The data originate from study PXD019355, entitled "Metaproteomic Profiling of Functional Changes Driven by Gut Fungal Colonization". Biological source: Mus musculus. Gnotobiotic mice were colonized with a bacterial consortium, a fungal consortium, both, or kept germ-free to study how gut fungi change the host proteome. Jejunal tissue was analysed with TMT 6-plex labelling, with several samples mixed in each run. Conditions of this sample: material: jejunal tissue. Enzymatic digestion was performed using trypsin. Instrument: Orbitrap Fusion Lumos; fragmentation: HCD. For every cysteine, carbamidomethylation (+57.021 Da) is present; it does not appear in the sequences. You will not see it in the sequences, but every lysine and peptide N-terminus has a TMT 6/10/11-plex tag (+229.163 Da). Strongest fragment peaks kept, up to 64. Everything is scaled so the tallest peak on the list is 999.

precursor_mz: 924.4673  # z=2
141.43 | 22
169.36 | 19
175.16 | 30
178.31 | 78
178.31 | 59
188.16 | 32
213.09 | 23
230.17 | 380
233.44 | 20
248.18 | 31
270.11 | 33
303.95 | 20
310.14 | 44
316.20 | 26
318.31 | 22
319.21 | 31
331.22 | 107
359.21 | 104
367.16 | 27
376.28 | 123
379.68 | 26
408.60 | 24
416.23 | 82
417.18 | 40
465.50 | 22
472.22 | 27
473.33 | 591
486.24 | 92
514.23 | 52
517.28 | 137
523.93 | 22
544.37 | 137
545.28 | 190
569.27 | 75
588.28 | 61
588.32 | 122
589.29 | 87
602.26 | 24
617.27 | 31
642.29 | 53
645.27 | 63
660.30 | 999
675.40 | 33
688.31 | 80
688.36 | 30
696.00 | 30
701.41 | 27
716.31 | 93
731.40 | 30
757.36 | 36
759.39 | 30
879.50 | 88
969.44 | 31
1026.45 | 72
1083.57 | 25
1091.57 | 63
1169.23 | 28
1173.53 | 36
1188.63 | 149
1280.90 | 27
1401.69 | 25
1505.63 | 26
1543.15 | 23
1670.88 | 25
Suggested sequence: EGEDPPDGFMAPK [0.99]
Modified residues: only the fixed ones
Formula: C76[13C]8H128N16[15N]2O26S
Precursor mass error: +1.3 ppm
Observed mass: 1846.920 Da
What each peak is:
int(DP): 213.09
intact tag: 230.17
int(PDG): 270.11
int(DPP): 310.14
a1: 331.22
b1: 359.21
int(PPDG): 367.16
y1: 376.28
b2: 416.23
int(PDGF): 417.18
y2: 473.33
int(PPDGF): 514.23
a3: 517.28
y3: 544.37
b3: 545.28
b4-H2O: 642.29
int(PPDGFM): 645.27
b4: 660.30
y4: 675.40
b5: 757.36
y6: 879.50
b7: 969.44
b8: 1026.45
y8: 1091.57
b9: 1173.53
y9: 1188.63